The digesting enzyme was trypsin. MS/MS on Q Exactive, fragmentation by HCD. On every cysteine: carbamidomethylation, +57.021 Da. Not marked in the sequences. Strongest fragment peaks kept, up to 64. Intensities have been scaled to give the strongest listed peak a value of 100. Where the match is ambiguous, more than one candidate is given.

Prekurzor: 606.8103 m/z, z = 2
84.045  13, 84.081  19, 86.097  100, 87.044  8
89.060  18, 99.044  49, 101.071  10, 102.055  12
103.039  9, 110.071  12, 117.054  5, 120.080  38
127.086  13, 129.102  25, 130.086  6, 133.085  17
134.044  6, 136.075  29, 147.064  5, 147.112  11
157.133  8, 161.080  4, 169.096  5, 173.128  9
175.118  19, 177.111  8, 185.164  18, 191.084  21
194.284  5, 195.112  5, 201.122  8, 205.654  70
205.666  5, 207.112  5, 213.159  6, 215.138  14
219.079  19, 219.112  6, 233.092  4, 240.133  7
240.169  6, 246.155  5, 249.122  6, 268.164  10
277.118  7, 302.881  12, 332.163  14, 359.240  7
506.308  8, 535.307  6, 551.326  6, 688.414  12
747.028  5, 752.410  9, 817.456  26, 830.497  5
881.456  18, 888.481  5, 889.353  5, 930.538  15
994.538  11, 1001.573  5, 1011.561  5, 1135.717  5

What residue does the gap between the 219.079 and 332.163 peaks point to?
The two peaks differ by 113.084; this matches leucine or isoleucine (L/I), residue mass 113.084.

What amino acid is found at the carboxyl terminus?
R, that is, arginine.

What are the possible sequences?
{"M(+15.99)ALEM(+15.99)VFLAR": "99%"}

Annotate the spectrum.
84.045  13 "Imm-E-H2O", 84.081  19 "none", 86.097  100 "Imm-L/I", 87.044  8 "none"
89.060  18 "none", 99.044  49 "none", 101.071  10 "none", 102.055  12 "Imm-E"
103.039  9 "none", 110.071  12 "none", 117.054  5 "none", 120.080  38 "Imm-F"
127.086  13 "none", 129.102  25 "none", 130.086  6 "none", 133.085  17 "none"
134.044  6 "none", 136.075  29 "none", 147.064  5 "none", 147.112  11 "none"
157.133  8 "none", 161.080  4 "none", 169.096  5 "none", 173.128  9 "none"
175.118  19 "y1", 177.111  8 "none", 185.164  18 "none", 191.084  21 "a2"
194.284  5 "none", 195.112  5 "none", 201.122  8 "none", 205.654  70 "none"
205.666  5 "none", 207.112  5 "none", 213.159  6 "none", 215.138  14 "none"
219.079  19 "b2", 219.112  6 "none", 233.092  4 "none", 240.133  7 "none"
240.169  6 "none", 246.155  5 "y2", 249.122  6 "none", 268.164  10 "b3-CH4SO"
277.118  7 "none", 302.881  12 "none", 332.163  14 "b3", 359.240  7 "y3"
506.308  8 "y4", 535.307  6 "none", 551.326  6 "none", 688.414  12 "y6-CH4SO"
747.028  5 "none", 752.410  9 "y6", 817.456  26 "y7-CH4SO", 830.497  5 "none"
881.456  18 "y7", 888.481  5 "none", 889.353  5 "none", 930.538  15 "y8-CH4SO"
994.538  11 "y8", 1001.573  5 "y9-CH4SO", 1011.561  5 "none", 1135.717  5 "none"

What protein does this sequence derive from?
Agrin (Agrn, A2ASQ1), residues 1544 to 1553.